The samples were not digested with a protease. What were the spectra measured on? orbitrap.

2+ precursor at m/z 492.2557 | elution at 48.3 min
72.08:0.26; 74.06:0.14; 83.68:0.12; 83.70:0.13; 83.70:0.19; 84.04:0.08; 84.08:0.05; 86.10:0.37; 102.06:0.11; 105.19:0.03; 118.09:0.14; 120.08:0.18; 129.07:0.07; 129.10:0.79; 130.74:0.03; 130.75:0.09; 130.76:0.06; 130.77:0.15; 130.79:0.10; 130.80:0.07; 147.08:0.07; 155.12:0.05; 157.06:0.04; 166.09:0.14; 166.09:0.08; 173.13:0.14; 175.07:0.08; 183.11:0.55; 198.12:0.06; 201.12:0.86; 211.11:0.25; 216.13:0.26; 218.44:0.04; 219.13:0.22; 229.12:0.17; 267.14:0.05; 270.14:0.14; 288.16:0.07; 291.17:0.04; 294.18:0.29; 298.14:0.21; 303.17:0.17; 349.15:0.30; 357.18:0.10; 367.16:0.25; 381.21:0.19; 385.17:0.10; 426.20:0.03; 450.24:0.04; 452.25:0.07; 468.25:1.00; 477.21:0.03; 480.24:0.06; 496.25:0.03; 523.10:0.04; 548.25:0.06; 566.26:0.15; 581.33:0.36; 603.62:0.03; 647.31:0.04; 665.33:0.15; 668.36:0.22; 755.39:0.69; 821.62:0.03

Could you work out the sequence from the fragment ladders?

With a charge of 2+, the precursor at m/z 492.2557 amounts to 982.497 Da as a neutral molecule.

y series, C-terminal residue first, counted from water plus a proton (19.018):
y1 166.09: +147.07 = F
y2 294.18: +128.09 = K
y3 381.21: +87.03 = S
y4 468.25: +87.04 = S
y5 581.33: +113.08 = L/I
y6 668.36: +87.03 = S
y7 755.39: +87.03 = S
From the last y ion to the whole peptide (MH+): 228.11 = a gap that may be D + L/I, or E + V (this step gives no order)

Partial sequence: <228.11>SSLSSKF. L is written for L/I.

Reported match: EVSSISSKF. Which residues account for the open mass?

228.11 Da is EV, whose residues add up to 228.111.
The whole peptide comes to 982.497 Da, against 982.497 measured.

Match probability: 99%
Fragment matches:
y4: 468.25
a2: 201.12
y7: 755.39
Imm-L/I: 86.10
y5: 581.33
y2: 294.18
Imm-V: 72.08
internal SK: 216.13
b2-H2O: 211.11
y6: 668.36
b3-H2O: 298.14
y3: 381.21
Imm-F: 120.08
internal SSK: 303.17
b2: 229.12
y1: 166.09
a1: 102.06
b4-H2O: 385.17
internal SS: 175.07
Imm-E-H2O: 84.04
internal SS-CO: 147.08
a3: 288.16
internal SK-H2O: 198.12
Imm-K-NH3: 84.08
internal SS-H2O: 157.06
y5^2+: 291.17
y4-H2O: 450.24